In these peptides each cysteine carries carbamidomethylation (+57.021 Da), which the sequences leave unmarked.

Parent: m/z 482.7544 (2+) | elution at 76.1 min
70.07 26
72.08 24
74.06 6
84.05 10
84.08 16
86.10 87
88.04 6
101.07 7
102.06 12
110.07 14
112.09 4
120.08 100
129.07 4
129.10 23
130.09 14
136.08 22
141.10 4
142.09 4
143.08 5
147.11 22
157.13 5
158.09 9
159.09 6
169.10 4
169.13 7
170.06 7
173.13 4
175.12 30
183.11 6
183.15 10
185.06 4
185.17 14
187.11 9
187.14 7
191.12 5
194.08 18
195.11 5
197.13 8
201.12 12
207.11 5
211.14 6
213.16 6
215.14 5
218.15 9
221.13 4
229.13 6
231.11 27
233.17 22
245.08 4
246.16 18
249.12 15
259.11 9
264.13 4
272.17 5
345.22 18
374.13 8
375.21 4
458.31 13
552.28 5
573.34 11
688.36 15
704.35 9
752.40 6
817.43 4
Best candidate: FLEDELAK (fairly high, 95%)
Modified residues: none
Precursor mass error: +3.0 ppm
Bond coverage: 4 of 7
Protein's organism: Caenorhabditis elegans
Order not shown by the fragments: E3-L6
Fragment annotation:
147.11	y1 +K
218.15	y2 +A
704.35	y6
817.43	y7 +L
129.10	y1-H2O
130.09	y1-NH3
201.12	y2-NH3
233.17	a2
84.05	E-H2O immonium
84.08	K-NH3 immonium
86.10	L/I immonium
88.04	D immonium
102.06	E immonium
120.08	F immonium

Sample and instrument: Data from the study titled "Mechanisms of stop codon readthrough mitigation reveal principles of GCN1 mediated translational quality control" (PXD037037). The study covers Caenorhabditis elegans and Homo sapiens. Protease: trypsin. The instrument in this experiment was Q Exactive HF; ions were fragmented by HCD.